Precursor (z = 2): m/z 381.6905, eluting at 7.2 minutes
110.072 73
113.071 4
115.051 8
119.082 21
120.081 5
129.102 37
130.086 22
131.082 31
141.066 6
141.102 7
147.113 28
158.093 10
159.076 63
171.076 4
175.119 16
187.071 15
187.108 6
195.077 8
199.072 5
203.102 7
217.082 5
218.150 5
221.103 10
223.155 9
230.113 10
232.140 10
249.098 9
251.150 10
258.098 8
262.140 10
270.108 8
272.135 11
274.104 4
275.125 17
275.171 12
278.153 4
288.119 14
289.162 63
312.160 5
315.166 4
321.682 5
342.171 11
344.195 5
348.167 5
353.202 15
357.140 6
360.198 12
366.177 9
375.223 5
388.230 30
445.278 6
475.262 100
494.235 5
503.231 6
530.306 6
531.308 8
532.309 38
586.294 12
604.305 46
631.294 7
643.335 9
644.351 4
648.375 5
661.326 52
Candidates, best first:
- TGESVGGR	high
PTMs: none
Molecular formula: C29H51N11O13
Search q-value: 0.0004
Protein: FOG: RRM domain (A0A0F7STR0)
Measured neutral mass: 761.366 Da
Fragment matches:
m/z 475.262: y5
m/z 159.076: b2
m/z 289.162: y3
m/z 661.326: y7
m/z 604.305: y6
m/z 131.082: a2
m/z 388.230: y4
m/z 175.119: y1
m/z 187.071: int(GE)
m/z 288.119: b3
m/z 586.294: y6-H2O
m/z 272.135: y3-NH3
m/z 158.093: y1-NH3
m/z 232.140: y2
m/z 115.051: int(GG)
m/z 270.108: b3-H2O
m/z 357.140: b4-H2O
m/z 187.108: int(SV)
m/z 141.066: b2-H2O
m/z 199.072: int(ES-H2O)
m/z 217.082: int(ES)
m/z 274.104: int(GES)

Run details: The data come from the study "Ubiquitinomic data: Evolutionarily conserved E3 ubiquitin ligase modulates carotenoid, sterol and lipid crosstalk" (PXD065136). Species sampled: Phaffia rhodozyma. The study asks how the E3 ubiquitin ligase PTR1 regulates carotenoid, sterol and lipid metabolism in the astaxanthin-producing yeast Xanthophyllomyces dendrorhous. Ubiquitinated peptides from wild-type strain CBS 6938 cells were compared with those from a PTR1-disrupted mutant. Conditions of this sample: strain: CBS 6938; material: cells; time: 12 h culture; extract: K-ε-GG ubiquitin remnant peptide enrichment. The digestion used trypsin. Data were collected with HCD fragmentation on Q Exactive HF-X.